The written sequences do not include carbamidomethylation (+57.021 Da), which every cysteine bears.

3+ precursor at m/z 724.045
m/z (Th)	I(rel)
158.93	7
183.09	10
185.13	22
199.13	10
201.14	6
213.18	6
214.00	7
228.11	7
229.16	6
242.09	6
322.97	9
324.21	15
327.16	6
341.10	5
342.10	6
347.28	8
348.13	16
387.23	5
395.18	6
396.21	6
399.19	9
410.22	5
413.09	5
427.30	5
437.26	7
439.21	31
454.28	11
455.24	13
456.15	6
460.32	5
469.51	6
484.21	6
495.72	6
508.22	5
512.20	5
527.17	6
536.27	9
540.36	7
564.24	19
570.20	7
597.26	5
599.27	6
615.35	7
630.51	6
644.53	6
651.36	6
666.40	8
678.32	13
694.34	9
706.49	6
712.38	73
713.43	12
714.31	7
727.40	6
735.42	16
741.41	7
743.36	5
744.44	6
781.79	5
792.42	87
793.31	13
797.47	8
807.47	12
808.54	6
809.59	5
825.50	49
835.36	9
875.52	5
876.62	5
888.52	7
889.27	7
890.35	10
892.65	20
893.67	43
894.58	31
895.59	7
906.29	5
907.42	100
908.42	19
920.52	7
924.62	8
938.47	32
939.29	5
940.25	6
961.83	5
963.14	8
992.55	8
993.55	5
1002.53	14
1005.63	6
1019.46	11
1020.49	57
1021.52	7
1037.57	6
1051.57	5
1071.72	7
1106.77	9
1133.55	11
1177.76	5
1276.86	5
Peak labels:
- y(8), 907.42
- y(7), 792.42
- y(9), 1020.49
- y(1), 185.13
- y(8) 13C, 908.42
- y(4), 564.24
- y(6), 735.42
- y(2), 348.13
- y(9)-H2O, 1002.53
- y(5), 678.32
- y(7) 13C, 793.31
- y(8)²⁺, 454.28
- y(10), 1133.55
- y(8)-NH3, 890.35
- b(5), 536.27
- b(9), 924.62
- y(9) 13C, 1021.52
- b(10), 1037.57
- b(6), 651.36
- b(2), 213.18
Suggested sequence: LVPLLDTGDIIIDGGNSEYR(+10.01) - 0.99
Molecular formula: C89[13C]6H154N20[15N]4O33; Calculated monoisotopic mass: 2169.1193 Da; Bond coverage: 13 of 19; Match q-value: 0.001

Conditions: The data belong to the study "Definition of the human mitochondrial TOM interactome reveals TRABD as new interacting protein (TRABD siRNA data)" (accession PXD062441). Sample origin: Homo sapiens. SILAC-labelled HEK293 Flp-In T-REx cells, siRNA knockdown for 72 h, equal lysate amounts mixed, urea lysis, reduction/alkylation, tryptic in-solution digestion; Vanquish Neo UHPLC coupled to Orbitrap Ascend Tribrid. Sample details: strain: HEK293 Flp-In T-REx; material: whole cell lysate; medium: SILAC DMEM high glucose with 10% dialyzed FBS; time: 72 h after siRNA transfection; silac mix: TRABD siRNA versus non-targeting siRNA. Proteins were cut into peptides with trypsin. Note that the data were acquired on Orbitrap Ascend with HCD fragmentation. Fragment masses are of low resolution, good to about 0.5 m/z.